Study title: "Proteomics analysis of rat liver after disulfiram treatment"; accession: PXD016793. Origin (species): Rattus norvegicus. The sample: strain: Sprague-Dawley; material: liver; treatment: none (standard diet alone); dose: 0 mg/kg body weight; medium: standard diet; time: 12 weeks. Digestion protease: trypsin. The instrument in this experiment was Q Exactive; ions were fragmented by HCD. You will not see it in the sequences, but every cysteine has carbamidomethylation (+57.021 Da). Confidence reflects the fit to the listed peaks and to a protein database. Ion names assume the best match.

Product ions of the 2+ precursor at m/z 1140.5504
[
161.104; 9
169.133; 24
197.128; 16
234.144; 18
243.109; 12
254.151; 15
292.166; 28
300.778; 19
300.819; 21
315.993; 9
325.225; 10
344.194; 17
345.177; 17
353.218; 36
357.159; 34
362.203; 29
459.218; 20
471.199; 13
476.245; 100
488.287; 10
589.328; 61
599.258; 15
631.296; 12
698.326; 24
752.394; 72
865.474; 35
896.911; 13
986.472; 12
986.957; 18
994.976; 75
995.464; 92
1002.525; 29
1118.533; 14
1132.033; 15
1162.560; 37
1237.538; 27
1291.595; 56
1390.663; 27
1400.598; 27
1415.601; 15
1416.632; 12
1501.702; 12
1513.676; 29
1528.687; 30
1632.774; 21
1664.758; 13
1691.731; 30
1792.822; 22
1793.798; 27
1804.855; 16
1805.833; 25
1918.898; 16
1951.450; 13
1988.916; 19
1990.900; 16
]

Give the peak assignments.
y2 +SK at 234.14; y3 +Q at 362.20; y4 +N at 476.25; y5 +L at 589.33; y6 +Y at 752.39; y7 +L at 865.47; y8 +H at 1002.53; y9 +C at 1162.56; y10 +E at 1291.60; y11 +V at 1390.66; y13 +NQ at 1632.77; y14 +C at 1792.82; y14^2 at 896.91; y16 +PV at 1988.92; y16^2 at 994.98; b2 +YK at 292.17; b4 +PV at 488.29; b9 at 1118.53; b11 +CH at 1415.60; b12 +L at 1528.69; b14 +YL at 1804.86; b15 +N at 1918.90; y3-H2O at 344.19; y3-NH3 at 345.18; y4-NH3 at 459.22; y12-NH3 at 1501.70; y16-NH3^2 at 986.47; b5-NH3 at 631.30; precursor-NH3^2 at 1132.03; int PV-CO at 169.13; int PV at 197.13; int NQ at 243.11; int KPV at 325.23; int PVC at 357.16; int PVCN at 471.20; int PVCNQ at 599.26; int PVCNQV at 698.33

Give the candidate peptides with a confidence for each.
YKPVCNQVECHLYLNQSK
Confidence in the match: confident, 99%

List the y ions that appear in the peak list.
y2, y3, y4, y5, y6, y7, y8, y9, y10, y11, y13, y14 and y16.